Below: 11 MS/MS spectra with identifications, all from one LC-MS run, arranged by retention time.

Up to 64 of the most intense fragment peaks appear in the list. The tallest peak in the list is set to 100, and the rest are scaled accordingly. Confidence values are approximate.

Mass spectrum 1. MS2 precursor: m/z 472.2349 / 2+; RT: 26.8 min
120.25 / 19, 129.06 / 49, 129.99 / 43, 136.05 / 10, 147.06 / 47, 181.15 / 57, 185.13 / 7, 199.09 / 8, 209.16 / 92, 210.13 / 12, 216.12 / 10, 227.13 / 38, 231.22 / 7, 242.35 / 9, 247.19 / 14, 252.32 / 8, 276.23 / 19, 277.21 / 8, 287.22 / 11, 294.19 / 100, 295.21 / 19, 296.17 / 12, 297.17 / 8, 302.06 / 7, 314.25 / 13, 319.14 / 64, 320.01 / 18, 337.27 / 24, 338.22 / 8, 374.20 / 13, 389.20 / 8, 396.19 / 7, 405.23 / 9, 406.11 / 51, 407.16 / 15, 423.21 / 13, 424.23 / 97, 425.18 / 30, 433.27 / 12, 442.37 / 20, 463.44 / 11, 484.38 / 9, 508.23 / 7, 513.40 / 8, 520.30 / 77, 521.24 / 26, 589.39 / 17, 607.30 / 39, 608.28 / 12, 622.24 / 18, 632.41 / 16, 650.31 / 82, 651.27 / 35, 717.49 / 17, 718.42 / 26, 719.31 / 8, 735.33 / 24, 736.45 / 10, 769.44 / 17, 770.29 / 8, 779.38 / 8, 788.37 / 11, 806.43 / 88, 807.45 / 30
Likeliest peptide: HAQSPEFK (confidence 0.99)
Modified residues: none
Elemental formula: C42H62N12O13
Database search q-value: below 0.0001
Peak identities: {"y1": 147.06, "y2": 294.19, "y3": 423.21, "y4": 520.30, "y5": 607.30, "y6": 735.33, "y7": 806.43, "b2": 209.16, "b3": 337.27, "b4": 424.23, "b6": 650.31, "y1-18": 129.06, "y2-18": 276.23, "y3-18": 405.23, "y7-18": 788.37, "b3-18": 319.14, "b7-18": 779.38, "a2": 181.15, "a4": 396.19, "prec-18^2": 463.44, "b4 13C": 425.18, "y5 13C": 608.28, "b6 13C": 651.27, "y6 13C": 736.45, "y7 13C": 807.45}

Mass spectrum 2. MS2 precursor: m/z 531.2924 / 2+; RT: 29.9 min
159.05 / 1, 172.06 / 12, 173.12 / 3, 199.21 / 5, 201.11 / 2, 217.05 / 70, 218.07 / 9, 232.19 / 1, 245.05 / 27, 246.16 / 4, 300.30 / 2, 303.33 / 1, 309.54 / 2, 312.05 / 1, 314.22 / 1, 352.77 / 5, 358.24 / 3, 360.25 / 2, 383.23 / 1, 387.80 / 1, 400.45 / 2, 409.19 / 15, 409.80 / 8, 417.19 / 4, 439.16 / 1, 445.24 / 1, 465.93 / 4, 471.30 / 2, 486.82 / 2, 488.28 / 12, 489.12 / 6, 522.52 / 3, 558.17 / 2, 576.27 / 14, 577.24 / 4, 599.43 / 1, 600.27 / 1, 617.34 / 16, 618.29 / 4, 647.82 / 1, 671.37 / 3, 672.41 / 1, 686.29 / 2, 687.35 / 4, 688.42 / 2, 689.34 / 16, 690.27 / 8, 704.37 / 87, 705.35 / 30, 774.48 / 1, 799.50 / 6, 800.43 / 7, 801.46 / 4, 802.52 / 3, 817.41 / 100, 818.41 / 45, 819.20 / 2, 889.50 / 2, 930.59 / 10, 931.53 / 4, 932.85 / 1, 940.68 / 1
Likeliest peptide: MIISEANRK (confidence 0.99)
Modified residues: none
Elemental formula: C44H80N14O14S
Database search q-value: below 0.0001
Peak identities: {"y3": 417.19, "y4": 488.28, "y5": 617.34, "y6": 704.37, "y6^2": 352.77, "y7": 817.41, "y7^2": 409.19, "y8": 930.59, "y8^2": 465.93, "b2": 245.05, "b3": 358.24, "b4": 445.24, "y6-18": 686.29, "y6-17": 687.35, "y7-18": 799.50, "y7-17": 800.43, "a2": 217.05, "y5 13C": 618.29, "y6 13C": 705.35, "y7-17 13C": 801.46, "y7 13C": 818.41, "y8 13C": 931.53}

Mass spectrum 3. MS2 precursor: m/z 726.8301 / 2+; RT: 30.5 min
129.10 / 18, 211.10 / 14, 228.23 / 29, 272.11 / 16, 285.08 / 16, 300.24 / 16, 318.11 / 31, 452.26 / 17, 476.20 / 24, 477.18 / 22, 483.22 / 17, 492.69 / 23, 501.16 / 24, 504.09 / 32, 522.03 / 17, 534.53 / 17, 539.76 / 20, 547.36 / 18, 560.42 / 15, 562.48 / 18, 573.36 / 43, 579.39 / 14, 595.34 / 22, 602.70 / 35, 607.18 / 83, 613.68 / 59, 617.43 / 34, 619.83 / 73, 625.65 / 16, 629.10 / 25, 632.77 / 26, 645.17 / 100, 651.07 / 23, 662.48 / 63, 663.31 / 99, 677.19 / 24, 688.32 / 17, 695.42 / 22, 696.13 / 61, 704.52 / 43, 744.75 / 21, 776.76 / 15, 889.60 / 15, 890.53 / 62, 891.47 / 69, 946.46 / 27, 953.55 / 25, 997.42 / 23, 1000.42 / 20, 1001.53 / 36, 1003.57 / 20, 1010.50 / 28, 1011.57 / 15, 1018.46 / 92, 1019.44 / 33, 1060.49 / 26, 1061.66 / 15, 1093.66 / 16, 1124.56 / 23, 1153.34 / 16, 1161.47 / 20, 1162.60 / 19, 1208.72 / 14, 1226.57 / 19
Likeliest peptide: INTNGGSDFAGM(ox)PR (confidence 0.90)
Modified residues: oxidation on M12
Elemental formula: C59H93N19O22S
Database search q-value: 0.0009
Peak identities: {"y2": 272.11, "y4": 476.20, "y5": 547.36, "y9": 953.55, "y10": 1010.50, "y11": 1124.56, "y12^2": 613.68, "b2": 228.23, "b2-17": 211.10, "b5-17": 483.22, "y10 13C": 1011.57}

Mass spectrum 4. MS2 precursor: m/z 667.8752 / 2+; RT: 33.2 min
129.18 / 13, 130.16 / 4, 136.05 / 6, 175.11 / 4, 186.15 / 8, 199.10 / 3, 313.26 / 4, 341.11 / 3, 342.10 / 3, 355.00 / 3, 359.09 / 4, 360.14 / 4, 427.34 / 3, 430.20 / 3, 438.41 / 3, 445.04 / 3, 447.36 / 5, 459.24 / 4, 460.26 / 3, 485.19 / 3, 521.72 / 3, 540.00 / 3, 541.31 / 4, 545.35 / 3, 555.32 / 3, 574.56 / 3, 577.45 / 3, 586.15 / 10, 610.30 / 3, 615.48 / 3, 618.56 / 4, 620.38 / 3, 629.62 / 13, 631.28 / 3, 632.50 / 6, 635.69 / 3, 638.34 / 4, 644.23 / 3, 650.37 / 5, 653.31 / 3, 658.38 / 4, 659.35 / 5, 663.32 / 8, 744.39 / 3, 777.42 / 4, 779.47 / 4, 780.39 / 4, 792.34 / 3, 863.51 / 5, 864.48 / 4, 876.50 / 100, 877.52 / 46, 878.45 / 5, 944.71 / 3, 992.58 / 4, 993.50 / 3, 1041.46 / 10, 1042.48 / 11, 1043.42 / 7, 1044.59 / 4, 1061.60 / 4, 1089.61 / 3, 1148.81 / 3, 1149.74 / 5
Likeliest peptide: VSSGKPFTVVASR (confidence 0.99)
Modified residues: none
Elemental formula: C59H99N17O18
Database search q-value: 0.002
Peak identities: {"y1": 175.11, "y6": 632.50, "y7": 779.47, "y8": 876.50, "y10": 1061.60, "b5": 459.24, "b4-18": 313.26, "y8 13C": 877.52}

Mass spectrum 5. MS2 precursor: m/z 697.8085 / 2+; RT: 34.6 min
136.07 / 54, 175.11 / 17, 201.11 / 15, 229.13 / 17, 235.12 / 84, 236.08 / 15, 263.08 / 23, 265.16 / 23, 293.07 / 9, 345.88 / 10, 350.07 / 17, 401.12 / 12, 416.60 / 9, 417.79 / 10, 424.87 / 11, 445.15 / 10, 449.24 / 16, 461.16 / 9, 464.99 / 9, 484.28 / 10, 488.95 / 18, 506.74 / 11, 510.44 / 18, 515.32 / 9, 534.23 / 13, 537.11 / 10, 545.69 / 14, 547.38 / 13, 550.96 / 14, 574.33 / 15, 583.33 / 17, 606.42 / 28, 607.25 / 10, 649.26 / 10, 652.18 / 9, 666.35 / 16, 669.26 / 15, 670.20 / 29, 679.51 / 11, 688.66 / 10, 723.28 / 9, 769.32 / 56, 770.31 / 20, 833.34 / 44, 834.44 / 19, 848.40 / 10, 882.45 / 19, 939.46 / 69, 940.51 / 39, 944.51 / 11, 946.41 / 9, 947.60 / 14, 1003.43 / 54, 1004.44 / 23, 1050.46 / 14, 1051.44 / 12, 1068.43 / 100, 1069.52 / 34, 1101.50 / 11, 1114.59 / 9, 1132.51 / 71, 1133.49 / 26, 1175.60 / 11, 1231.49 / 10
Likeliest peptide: VYEGLYC(cam)M(ox)STR (confidence 0.99)
Modified residues: carbamidomethylation on C7 and oxidation on M8
Elemental formula: C59H91N15O20S2
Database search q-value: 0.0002
Protein match: 26S proteasome non-ATPase regulatory subunit 6 homolog (RPN7, Q93Y35)
Peak identities: {"y1": 175.11, "y5": 670.20, "y6": 833.34, "y7": 946.41, "y8": 1003.43, "y9": 1132.51, "b2": 263.08, "b4": 449.24, "b9-18": 1101.50, "a2": 235.12, "prec-18^2": 688.66, "imm. Y": 136.07, "y6 13C": 834.44, "y8 13C": 1004.44, "y9 13C": 1133.49}

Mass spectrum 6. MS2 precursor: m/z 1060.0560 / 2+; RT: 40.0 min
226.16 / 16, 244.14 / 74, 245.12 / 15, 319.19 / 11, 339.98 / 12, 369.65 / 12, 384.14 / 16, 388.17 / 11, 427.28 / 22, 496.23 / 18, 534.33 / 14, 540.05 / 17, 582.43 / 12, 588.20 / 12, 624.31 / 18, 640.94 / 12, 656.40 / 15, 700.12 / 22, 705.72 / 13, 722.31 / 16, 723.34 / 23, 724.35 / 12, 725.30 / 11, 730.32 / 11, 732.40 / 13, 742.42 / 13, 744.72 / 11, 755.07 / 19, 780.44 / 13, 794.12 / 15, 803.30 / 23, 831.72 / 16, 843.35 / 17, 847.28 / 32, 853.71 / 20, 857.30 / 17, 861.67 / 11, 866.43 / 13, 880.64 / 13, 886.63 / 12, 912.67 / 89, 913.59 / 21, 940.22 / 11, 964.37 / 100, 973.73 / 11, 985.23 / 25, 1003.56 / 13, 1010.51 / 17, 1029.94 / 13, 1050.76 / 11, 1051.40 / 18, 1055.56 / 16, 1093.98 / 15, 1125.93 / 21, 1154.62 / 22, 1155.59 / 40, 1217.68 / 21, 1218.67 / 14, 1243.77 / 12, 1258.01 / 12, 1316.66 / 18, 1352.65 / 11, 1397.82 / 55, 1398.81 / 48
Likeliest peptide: TSSGSSSKPPSTIVFGNAAVPK (confidence 0.90)
Modified residues: none
Elemental formula: C92H151N25O32
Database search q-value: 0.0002
Peak identities: {"y2": 244.14, "y7": 656.40, "y8": 803.30, "y14": 1397.82, "b8": 722.31, "b11": 1003.56, "b13": 1217.68, "b14": 1316.66, "y2-18": 226.16, "b13 13C": 1218.67, "y14 13C": 1398.81}

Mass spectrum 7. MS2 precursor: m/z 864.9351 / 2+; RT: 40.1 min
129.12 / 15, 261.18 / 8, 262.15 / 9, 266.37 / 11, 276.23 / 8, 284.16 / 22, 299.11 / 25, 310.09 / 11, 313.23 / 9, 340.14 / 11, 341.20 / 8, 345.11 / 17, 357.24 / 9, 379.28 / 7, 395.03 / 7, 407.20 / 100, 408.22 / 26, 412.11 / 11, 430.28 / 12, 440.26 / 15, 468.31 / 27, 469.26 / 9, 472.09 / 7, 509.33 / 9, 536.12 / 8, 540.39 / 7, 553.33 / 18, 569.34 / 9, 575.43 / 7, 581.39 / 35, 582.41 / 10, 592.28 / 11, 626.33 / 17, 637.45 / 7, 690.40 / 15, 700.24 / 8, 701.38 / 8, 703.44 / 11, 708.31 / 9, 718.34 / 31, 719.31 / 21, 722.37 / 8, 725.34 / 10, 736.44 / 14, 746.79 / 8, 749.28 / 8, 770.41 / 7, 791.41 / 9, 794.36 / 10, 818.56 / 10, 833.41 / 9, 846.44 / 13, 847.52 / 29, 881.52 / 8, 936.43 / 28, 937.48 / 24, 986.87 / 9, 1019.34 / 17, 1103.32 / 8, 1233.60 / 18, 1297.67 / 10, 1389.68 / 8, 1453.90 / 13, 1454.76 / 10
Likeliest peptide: FKGVTLM(ox)PNVGYGSDK (confidence 0.99)
Modified residues: oxidation on M7
Elemental formula: C77H121N19O24S
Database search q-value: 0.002
Peak identities: {"y2": 262.15, "y5": 569.34, "y6": 626.33, "y7": 725.34, "y9": 936.43, "y12": 1297.67, "y14": 1453.90, "y15^2": 791.41, "b2": 276.23, "y1-18": 129.12, "y7-17": 708.31, "y14-18^2": 718.34, "y14 13C": 1454.76}

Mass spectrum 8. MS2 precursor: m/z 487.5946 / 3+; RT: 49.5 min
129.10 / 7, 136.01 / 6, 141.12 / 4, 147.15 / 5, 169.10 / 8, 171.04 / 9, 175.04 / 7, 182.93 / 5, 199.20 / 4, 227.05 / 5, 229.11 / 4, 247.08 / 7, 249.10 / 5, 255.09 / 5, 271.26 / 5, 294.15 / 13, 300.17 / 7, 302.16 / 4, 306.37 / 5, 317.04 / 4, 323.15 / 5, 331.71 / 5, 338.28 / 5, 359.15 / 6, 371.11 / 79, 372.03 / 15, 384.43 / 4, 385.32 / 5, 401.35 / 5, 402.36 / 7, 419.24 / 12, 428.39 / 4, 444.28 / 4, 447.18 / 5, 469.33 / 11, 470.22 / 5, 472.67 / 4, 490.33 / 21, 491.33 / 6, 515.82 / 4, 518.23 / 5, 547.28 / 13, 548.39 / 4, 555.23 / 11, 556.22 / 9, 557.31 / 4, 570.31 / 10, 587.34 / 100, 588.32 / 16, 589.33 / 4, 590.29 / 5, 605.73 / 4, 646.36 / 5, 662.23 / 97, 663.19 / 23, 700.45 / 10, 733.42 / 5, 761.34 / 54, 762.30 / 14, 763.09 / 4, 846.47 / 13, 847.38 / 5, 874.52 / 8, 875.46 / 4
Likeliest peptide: DRFQDVLPAMIR (confidence 0.99)
Modified residues: none
Elemental formula: C64H105N19O18S
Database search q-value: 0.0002
Peak identities: {"y1": 175.04, "y4": 490.33, "y5": 587.34, "y5^2": 294.15, "y6": 700.45, "b4": 547.28, "b5": 662.23, "b6": 761.34, "b7": 874.52, "y5-17": 570.31, "b2-17": 255.09, "a7": 846.47, "y3 or b3": 419.24, "y4 13C": 491.33, "b4 13C": 548.39, "y5 13C": 588.32, "b5 13C": 663.19, "b6 13C": 762.30, "b7 13C": 875.46}

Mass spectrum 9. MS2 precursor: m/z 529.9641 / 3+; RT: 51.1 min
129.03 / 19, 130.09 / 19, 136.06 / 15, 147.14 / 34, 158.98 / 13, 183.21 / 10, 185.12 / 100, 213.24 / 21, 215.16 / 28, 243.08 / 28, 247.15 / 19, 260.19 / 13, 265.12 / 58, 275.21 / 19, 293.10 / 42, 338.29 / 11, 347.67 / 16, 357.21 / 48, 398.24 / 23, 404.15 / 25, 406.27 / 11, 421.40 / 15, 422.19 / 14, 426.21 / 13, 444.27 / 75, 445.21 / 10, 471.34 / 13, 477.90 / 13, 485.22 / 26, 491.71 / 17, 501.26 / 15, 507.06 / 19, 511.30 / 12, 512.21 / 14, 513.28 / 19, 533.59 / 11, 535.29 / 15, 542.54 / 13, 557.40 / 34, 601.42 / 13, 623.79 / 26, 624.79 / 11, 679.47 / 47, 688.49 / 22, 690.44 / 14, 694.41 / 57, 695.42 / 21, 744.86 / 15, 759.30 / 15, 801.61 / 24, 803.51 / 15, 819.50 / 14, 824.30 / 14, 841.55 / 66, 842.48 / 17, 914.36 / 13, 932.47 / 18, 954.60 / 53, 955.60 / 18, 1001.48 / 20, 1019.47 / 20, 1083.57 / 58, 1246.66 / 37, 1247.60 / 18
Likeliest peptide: VLEYELFHISPLK (confidence 0.99)
Modified residues: none
Elemental formula: C77H118N16O20
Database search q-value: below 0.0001
Peak identities: {"y1": 147.14, "y2": 260.19, "y3": 357.21, "y4": 444.27, "y5": 557.40, "y6": 694.41, "y6^2": 347.67, "y7": 841.55, "y7^2": 421.40, "y8": 954.60, "y8^2": 477.90, "y9": 1083.57, "y9^2": 542.54, "y10": 1246.66, "y10^2": 623.79, "y11^2": 688.49, "y12^2": 744.86, "b2": 213.24, "y1-17": 130.09, "y11-18^2": 679.47, "a2": 185.12, "imm. Y": 136.06, "y4 13C": 445.21, "y6 13C": 695.42, "y7 13C": 842.48, "y8 13C": 955.60, "y10 13C": 1247.60}

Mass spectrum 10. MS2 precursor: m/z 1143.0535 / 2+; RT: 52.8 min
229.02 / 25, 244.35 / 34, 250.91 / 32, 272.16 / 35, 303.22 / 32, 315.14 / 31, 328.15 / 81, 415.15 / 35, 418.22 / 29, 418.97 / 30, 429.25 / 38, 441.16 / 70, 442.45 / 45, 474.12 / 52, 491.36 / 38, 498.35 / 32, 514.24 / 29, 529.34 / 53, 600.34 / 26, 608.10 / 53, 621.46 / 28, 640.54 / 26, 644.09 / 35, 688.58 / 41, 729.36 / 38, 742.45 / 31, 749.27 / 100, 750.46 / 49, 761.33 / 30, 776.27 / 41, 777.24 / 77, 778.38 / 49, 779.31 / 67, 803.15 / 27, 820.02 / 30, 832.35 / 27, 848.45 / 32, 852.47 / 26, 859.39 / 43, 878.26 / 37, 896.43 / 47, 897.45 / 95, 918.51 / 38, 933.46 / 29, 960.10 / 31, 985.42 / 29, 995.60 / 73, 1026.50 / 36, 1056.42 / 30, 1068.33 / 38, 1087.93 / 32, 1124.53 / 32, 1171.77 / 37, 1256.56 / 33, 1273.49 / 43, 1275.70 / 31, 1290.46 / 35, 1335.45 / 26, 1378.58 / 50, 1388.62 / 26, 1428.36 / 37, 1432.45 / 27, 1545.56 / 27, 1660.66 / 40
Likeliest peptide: VVELWDLSSNFVFSEDDVGK (confidence 0.90)
Modified residues: none
Elemental formula: C104H153N23O35
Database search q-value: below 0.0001
Peak identities: {"y3": 303.22, "y4": 418.22, "y7": 749.27, "y8": 896.43, "y9": 995.60, "y11": 1256.56, "b3": 328.15, "b4": 441.16, "b6": 742.45, "b11": 1290.46, "y7 13C": 750.46}

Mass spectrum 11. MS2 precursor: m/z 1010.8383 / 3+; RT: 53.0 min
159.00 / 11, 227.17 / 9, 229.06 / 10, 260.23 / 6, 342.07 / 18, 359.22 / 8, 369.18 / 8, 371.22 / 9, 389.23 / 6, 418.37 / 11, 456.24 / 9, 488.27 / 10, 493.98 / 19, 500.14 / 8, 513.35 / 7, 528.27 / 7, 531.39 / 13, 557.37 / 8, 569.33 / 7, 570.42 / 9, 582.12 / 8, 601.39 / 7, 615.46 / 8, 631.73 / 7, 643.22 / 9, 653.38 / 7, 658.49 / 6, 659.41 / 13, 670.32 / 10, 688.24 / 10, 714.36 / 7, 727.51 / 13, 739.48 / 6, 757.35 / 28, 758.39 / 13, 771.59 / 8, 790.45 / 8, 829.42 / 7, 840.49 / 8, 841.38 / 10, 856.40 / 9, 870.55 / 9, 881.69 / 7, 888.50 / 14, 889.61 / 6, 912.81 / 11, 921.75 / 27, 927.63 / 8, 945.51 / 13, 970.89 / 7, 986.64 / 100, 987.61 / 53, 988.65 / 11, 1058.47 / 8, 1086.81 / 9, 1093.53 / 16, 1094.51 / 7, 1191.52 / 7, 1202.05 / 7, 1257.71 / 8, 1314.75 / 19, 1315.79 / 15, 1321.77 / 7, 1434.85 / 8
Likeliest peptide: VMQELSSIGLMPEDWGGDVPMVQISALK (confidence 0.99)
Modified residues: none
Elemental formula: C133H216N32O42S3
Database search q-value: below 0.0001
Protein match: Translation initiation factor IF-2, chloroplastic (At1g17220, Q9SHI1)
Peak identities: {"y2": 260.23, "y4": 418.37, "y5": 531.39, "y6": 659.41, "y9": 986.64, "y9^2": 493.98, "y12": 1257.71, "y13": 1314.75, "y17^2": 921.75, "b3": 359.22, "b4": 488.27, "b5": 601.39, "b6": 688.24, "b8": 888.50, "b9": 945.51, "b10": 1058.47, "y5-18": 513.35, "b6-18": 670.32, "b8-18": 870.55, "imm. W": 159.00, "y9 13C": 987.61, "y13 13C": 1315.79}

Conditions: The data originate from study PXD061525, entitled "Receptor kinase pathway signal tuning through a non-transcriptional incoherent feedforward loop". The sample derives from Arabidopsis thaliana. Anti-GFP immunoprecipitation of MAKR5-GFP, SDS-PAGE, in-gel trypsin digestion (5 lane slices for shotgun, or MAKR5 band for phospho analysis); nano-LC C18 on an Orbitrap Fusion, DDA top speed, HCD, ion-trap MS2. Sample details: treatment: CLE45 peptide; material: roots; dose: 20 nM; time: 3 h treatment; extract: anti-GFP immunoprecipitate, gel lane 15-250 kDa. Proteins were proteolysed with trypsin. Which instrument? Orbitrap Fusion. Fragment masses are of low resolution, good to about 0.5 m/z.